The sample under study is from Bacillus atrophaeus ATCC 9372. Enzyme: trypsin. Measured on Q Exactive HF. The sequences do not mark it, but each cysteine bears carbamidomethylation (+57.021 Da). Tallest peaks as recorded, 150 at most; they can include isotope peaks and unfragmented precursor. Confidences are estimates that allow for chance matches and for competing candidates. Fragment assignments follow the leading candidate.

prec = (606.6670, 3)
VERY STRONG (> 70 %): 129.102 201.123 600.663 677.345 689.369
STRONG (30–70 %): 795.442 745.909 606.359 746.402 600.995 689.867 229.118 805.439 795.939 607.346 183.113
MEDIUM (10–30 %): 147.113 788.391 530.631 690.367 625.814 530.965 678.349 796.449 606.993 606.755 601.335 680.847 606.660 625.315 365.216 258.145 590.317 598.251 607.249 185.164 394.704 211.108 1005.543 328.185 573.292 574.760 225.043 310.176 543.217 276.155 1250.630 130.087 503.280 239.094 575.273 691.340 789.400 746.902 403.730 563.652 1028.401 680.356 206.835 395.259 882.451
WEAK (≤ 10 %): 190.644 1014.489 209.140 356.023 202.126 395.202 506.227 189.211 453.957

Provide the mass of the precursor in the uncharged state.
M = (m/z − 1.00728) × 3 = 1816.979 Da.

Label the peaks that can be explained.
129.102 [y_1-H2O+], 201.123 [a_2+], 600.663 [precursor-H2O+++], 677.345 [y_6+], 689.369 [y_12++], 795.442 [y_14++], 745.909 [y_13++], 600.995 [precursor-H2O+++ isotope], 689.867 [y_12++ isotope], 229.118 [b_2+], 805.439 [y_7+], 795.939 [y_14++ isotope], 147.113 [y_1+], 530.631 [y_14+++], 690.367 [y_12++ 2nd isotope], 625.814 [y_11++ isotope], 530.965 [y_14+++ isotope], 678.349 [y_6+ isotope], 601.335 [precursor-H2O+++ 2nd isotope], 680.847 [y_12-NH3++], 625.315 [y_11++], 258.145 [y_2-H2O+], 590.317 [y_5+], 394.704 [y_7-NH3++], 211.108 [b_2-H2O+], 1005.543 [y_9+], 328.185 [b_3+], 573.292 [y_5-NH3+], 310.176 [b_3-H2O+], 276.155 [y_2+], 130.087 [y_1-NH3+], 503.280 [y_4+], 563.652 [y_15+++], 680.356 [y_12-H2O++], 882.451 [b_8-H2O+], 202.126 [a_2+ isotope], 395.202 [y_7-NH3++ isotope]

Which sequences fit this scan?
EVVIKDESIKSSVQEK (prob. 0.99)